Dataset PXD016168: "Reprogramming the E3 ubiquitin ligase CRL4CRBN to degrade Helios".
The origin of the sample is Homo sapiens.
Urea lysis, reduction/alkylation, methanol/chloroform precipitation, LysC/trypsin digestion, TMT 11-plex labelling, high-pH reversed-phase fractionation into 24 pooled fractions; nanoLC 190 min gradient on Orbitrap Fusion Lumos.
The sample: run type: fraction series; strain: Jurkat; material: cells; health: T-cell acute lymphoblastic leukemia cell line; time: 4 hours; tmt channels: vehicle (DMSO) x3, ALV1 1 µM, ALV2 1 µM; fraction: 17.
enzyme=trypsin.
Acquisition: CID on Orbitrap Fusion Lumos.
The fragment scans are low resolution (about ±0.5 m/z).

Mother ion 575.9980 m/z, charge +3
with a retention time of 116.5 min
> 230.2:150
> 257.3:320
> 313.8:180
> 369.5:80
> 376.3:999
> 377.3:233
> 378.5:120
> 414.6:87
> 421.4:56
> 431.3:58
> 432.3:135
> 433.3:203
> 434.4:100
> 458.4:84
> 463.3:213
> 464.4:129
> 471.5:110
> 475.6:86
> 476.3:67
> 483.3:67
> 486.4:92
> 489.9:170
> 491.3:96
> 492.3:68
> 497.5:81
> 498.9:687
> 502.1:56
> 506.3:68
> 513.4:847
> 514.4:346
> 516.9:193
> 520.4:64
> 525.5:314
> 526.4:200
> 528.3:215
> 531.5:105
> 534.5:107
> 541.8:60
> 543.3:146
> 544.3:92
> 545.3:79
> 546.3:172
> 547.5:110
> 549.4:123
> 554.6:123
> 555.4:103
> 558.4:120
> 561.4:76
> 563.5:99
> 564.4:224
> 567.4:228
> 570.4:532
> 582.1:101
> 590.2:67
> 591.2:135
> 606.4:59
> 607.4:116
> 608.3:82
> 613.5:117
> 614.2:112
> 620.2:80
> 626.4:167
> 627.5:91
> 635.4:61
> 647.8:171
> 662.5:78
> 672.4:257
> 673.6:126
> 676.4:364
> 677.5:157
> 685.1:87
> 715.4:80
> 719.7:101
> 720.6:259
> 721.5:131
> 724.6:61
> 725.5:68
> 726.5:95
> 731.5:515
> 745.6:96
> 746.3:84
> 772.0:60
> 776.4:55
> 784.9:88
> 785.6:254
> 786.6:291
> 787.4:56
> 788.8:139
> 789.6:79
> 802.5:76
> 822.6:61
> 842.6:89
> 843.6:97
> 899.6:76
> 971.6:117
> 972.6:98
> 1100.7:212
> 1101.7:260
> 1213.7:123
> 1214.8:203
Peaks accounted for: 376.3: y1 +K(tmt), 513.4: y2 +H, 257.3: y2^2, 626.4: y3 +L, 313.8: y3^2, 471.5: y6^2 +GEE, 543.3: b3 +(tmt)-ALE, 672.4: b4 +E, 785.6: b5 +L, 842.6: b6 +G, 971.6: b7 +E, 486.4: b7^2, 1100.7: b8 +E, 1213.7: b9 +L, 607.4: b9^2, 541.8: b8-H2O^2, 570.4: parent-H2O^3, 377.3: y1 13C, 514.4: y2 13C, 627.5: y3 13C, 673.6: b4 13C
Plausible peptides:
1. (tmt)-ALEELGEELHK(tmt), probability 99%
PTMs: a TMT 6/10/11-plex tag on the N-terminus and a TMT 6/10/11-plex tag on K11; Calculated monoisotopic mass: 1724.9714 Da; Mass error: +0.4 ppm; Matched intensity: 34%; Backbone bonds with an ion: 8 of 10; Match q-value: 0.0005; Species: Homo sapiens; Neutral mass: 1724.972 Da